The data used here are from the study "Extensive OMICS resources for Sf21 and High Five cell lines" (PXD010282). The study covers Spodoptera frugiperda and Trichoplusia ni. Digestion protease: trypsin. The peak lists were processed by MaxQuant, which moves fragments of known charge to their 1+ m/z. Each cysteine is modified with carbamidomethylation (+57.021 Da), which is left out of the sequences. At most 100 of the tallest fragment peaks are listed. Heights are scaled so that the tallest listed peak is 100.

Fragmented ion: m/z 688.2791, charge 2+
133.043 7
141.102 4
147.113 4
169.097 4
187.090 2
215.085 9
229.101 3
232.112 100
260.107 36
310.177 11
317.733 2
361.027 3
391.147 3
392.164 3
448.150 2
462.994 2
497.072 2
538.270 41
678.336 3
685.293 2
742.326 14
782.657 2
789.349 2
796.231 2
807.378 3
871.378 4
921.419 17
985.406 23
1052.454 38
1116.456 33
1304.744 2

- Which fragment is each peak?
  a2 (232.112); y4 (538.270); y9-CH4SO (1052.454); b2 (260.107); y9 (1116.456); y8 (985.406); y8-CH4SO (921.419); y6 (742.326); y2 (310.177); a1 (133.043); y1 (147.113); y7 (871.378); int. PMY (392.164); b3 (391.147); int. PM (229.101); int. NEGM[Oxidation] (448.150)

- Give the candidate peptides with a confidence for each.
  CVMNEGM[Oxidation]PMYK
Match confidence: 98%

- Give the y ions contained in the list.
  y1, y2, y4, y6, y7, y8 and y9.

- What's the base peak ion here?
  mz=232.112; ion=a2; description=the first 2 residues (CV), charge 1+, minus CO